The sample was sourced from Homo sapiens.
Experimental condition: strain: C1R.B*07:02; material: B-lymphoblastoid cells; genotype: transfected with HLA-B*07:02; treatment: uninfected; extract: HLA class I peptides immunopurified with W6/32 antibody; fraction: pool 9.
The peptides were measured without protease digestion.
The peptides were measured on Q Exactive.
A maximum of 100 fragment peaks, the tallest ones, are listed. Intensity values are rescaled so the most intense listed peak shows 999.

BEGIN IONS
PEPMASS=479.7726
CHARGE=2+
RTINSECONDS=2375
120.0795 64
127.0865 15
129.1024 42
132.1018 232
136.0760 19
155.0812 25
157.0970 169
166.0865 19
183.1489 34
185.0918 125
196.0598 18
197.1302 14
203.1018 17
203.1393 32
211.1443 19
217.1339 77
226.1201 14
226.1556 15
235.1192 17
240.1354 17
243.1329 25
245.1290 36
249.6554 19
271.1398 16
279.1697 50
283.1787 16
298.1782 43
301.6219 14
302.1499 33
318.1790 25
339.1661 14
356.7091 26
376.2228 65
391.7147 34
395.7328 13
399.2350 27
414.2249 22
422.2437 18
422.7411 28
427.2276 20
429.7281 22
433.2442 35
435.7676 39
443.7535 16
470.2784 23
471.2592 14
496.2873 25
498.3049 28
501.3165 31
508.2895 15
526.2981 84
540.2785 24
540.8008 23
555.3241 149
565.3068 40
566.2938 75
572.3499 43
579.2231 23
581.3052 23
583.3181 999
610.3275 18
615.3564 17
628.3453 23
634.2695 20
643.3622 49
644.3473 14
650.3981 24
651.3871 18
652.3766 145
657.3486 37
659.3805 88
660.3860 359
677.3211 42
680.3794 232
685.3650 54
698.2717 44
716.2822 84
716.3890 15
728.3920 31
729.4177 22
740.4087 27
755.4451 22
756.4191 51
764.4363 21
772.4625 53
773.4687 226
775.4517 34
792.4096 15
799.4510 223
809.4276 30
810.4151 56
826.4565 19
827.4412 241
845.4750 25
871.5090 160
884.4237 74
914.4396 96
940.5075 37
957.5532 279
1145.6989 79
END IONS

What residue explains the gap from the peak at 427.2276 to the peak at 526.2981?
Gap of 99.0705 observed, consistent with residue mass 99.0684 for valine (V).

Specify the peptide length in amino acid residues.
Its length is 9 residues.

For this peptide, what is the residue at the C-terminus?
The residue is leucine or isoleucine (L/I).

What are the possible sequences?
SPKNVGPFL (confidence 0.99)

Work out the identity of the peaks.
F immonium 120.0795, internal GP-CO 127.0865, y1 132.1018, internal GP 155.0812, a2 157.0970, b2 185.0918, internal PF-CO 217.1339, internal PK 226.1556, internal PF 245.1290, internal NVG 271.1398, y2 279.1697, internal GPF 302.1499, y3 376.2228, a4 399.2350, b8++ 414.2249, b4 427.2276, y4 433.2442, precursor-NH3++ 471.2592, internal PKNVG 496.2873, a5 498.3049, b5-H2O 508.2895, b5 526.2981, a6 555.3241, b6-H2O 565.3068, b6-NH3 566.2938, b6 583.3181, a8 799.4510, b8-H2O 809.4276, b8-NH3 810.4151, b8 827.4412, y8 871.5090

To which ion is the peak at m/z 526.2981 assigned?
The identity of the m/z 526.2981 peak is b5: the first 5 residues (SPKNV), charge 1+.

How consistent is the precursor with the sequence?
+2.4 ppm, based on a calculated m/z of 479.7715.